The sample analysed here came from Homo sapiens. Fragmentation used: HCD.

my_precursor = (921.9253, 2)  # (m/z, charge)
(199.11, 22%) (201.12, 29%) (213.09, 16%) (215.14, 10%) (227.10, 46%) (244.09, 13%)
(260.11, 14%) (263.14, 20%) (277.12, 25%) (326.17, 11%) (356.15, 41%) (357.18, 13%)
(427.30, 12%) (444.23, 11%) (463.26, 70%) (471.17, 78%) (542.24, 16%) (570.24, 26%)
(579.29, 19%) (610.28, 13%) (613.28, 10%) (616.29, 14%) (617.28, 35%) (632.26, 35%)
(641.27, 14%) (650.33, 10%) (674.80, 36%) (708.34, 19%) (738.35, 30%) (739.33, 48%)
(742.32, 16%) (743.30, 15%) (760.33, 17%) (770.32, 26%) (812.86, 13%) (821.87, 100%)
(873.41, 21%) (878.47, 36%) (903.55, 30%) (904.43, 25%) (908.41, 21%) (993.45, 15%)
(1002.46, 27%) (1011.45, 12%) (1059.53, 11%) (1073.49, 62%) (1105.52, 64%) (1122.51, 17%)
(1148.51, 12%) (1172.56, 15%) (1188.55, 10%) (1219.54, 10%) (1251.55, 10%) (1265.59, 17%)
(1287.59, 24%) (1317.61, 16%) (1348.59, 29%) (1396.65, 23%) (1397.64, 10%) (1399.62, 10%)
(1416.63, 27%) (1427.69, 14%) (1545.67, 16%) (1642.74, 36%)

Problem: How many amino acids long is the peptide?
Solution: Number of residues: 16.

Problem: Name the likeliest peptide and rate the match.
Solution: SLPEEDVAEIQHAEEF (0.99)

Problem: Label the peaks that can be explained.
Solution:
mz,ion
821.87,y14++
471.17,internal PEED
1073.49,y9+
356.15,internal PEE
1642.74,y14+
632.26,y5+
201.12,b2+
1416.63,y12+
1002.46,y8+
570.24,internal PEEDV
277.12,y2-H2O+
1287.59,y11+
873.41,y7+
760.33,y6+
742.32,y6-H2O+
1545.67,y13+
1172.56,y10+
743.30,y6-NH3+
641.27,internal PEEDVA
812.86,y14-H2O++
1399.62,y12-NH3+

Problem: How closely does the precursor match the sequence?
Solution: Computed m/z 921.9232, giving +2.2 ppm error.

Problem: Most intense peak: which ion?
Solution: The peak at m/z 821.87 is y14++: the last 14 residues (PEEDVAEIQHAEEF), charge 2+.